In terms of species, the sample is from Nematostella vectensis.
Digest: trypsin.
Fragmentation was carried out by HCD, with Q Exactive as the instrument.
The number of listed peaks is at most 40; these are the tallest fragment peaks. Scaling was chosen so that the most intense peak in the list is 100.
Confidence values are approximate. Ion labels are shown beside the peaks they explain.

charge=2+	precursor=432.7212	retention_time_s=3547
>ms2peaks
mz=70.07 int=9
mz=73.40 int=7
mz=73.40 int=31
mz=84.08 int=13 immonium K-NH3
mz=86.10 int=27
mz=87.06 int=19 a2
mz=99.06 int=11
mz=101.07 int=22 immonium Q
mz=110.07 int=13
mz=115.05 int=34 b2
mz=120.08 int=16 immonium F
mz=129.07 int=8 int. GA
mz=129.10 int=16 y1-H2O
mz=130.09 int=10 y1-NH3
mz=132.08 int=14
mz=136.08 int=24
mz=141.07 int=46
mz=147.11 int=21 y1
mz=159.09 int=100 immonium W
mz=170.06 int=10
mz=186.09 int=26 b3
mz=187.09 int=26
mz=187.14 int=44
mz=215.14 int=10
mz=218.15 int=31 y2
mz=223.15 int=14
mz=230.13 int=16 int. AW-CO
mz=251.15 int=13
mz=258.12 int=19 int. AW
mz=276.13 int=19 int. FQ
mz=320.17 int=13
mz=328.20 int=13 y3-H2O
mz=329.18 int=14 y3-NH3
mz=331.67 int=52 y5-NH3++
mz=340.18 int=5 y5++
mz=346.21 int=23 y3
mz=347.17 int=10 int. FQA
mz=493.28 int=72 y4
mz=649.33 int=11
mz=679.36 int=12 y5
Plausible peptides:
#1 GGAWFQAK (confidence 0.99)
Formula: C41H57N11O10 | Mass error: -1.3 ppm | Protein: 3-keto-disaccharide hydrolase domain-containing protein (NEMVEDRAFT_v1g246689, A7SQ30) | Location: 144-151 | Precursor neutral mass: 863.428 Da | Order not shown by the fragments: none